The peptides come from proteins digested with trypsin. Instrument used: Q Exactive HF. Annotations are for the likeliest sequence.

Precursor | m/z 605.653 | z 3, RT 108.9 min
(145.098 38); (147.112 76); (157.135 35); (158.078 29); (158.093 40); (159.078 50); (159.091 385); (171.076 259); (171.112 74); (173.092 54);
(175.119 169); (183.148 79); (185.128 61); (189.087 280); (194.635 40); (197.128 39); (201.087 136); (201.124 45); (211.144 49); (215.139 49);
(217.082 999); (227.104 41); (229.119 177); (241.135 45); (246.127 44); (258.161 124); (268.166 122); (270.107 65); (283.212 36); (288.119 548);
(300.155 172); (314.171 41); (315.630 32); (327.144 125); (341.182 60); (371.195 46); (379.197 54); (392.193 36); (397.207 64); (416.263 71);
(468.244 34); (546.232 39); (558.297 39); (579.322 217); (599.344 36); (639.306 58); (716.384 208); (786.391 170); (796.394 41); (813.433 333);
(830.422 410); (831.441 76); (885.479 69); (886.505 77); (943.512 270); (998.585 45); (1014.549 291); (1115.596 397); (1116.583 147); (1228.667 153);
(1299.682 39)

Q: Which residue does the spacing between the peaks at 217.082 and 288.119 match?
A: The match is alanine (A): gap 71.037, residue mass 71.037.

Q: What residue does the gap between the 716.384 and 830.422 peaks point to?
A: The separation is 114.038, consistent with asparagine (N) at residue mass 114.043.

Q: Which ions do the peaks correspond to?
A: 145.098 internal TA-CO, 157.135 internal AL-CO, 158.093 y1-NH3, 171.112 internal AV, 173.092 internal TA, 175.119 y1, 185.128 internal AL, 189.087 a2, 197.128 internal LT-H2O, 201.087 internal EA, 201.124 internal VE-CO, 215.139 internal LT, 217.082 b2, 229.119 internal VE, 270.107 b3-H2O, 288.119 b3, 300.155 internal AVE, 314.171 internal EAL, 371.195 internal AVEA, 416.263 y3, 558.297 y9 2+, 579.322 y4, 716.384 y5, 830.422 y6, 943.512 y7, 1014.549 y8, 1115.596 y9, 1228.667 y10

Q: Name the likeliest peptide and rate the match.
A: TDAVEALTALNHYQIR (99%)

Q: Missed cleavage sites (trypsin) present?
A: None.

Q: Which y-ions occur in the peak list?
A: y1, y3, y4, y5, y6, y7, y8, y9 and y10.